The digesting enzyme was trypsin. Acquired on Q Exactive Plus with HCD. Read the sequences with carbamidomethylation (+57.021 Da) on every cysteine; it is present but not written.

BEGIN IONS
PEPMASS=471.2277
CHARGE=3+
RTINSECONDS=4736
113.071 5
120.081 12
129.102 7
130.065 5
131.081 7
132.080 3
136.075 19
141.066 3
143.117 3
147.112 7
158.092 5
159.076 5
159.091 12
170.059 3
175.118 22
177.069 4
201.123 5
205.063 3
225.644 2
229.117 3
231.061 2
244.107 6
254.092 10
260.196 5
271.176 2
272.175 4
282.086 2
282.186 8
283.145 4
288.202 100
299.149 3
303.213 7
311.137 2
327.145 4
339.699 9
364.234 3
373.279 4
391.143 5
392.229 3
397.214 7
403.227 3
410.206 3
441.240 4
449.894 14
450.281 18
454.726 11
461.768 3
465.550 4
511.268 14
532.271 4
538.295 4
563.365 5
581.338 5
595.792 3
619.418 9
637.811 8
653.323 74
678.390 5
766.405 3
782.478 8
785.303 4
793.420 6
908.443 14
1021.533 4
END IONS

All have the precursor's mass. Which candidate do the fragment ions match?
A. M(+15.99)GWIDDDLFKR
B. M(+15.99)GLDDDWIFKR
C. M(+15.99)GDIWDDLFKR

Answer: A
b and y ions that find a matching peak: 16 for A, 7 for B and 11 for C.

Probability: 0.99
Assignments: y1 at 175.12; y2 at 303.21; y3 at 450.28; y3++ at 225.64; y4 at 563.37; y4++ at 282.19; y5 at 678.39; y5++ at 339.70; y6 at 793.42; y6++ at 397.21; y7 at 908.44; y7++ at 454.73; y8 at 1021.53; y8++ at 511.27; b2 at 205.06; b3 at 391.14; y1-NH3 at 158.09; y9-NH3++ at 595.79; b2-CH4SO at 141.07; b3-CH4SO at 327.15; b7-CH4SO at 785.30; a2 at 177.07; p-CH4SO+++ at 449.89; p-NH3+++ at 465.55; Imm-F at 120.08; Imm-W at 159.09